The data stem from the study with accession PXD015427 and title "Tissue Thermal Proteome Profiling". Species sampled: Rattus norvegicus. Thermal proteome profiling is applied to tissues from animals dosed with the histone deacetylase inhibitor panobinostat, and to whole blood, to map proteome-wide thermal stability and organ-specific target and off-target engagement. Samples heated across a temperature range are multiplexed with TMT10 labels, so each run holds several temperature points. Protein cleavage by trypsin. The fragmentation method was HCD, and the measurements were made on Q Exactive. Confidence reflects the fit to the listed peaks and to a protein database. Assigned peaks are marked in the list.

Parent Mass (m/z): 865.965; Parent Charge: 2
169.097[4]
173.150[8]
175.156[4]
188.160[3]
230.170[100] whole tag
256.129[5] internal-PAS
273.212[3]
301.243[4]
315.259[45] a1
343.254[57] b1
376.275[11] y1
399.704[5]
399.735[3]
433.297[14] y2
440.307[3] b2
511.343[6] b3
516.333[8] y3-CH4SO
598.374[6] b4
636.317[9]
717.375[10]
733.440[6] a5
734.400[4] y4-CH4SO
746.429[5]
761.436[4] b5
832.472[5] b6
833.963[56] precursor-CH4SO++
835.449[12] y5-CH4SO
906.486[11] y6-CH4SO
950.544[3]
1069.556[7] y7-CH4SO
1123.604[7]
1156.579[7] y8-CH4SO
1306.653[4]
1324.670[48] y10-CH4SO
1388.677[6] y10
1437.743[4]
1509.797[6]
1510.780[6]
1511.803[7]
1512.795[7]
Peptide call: (tmt)-LPASYATW(diox)M(ox)GK(tmt) (confidence 90%)
Molecular formula: C73[13C]8H125N15[15N]2O22S | Matched intensity: 80% | Bond coverage: 8 of 10 | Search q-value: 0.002 | Protein: Xaa-Pro dipeptidase (Pepd, Q5I0D7) | Protein positions: 100-110 | Protein's organism: Rattus norvegicus | Neutral mass: 1729.915 Da | Residues the ladder does not order: T7-M9